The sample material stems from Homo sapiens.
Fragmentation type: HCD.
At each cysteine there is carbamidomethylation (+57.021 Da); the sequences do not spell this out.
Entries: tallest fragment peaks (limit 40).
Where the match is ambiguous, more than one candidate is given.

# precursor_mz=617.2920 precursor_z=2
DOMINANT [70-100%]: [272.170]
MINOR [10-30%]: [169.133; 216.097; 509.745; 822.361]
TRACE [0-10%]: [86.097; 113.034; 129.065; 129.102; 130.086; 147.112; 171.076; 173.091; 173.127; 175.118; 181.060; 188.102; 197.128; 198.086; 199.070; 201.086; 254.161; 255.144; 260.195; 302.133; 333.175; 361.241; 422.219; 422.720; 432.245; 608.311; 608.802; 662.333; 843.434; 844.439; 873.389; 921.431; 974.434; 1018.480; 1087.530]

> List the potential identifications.
TNPVCTEVGEK - confident, 99%

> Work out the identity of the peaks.
129.102 [y1-H2O], 130.086 [y1-NH3], 147.112 [y1], 188.102 [a2], 198.086 [b2-H2O], 199.070 [b2-NH3], 216.097 [b2], 333.175 [y3], 432.245 [y4], 509.745 [y9 2+], 662.333 [y6], 822.361 [y7], 921.431 [y8], 1018.480 [y9]

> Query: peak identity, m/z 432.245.
m/z 432.245 is identified as y4, representing the last 4 residues (VGEK), charge 1+.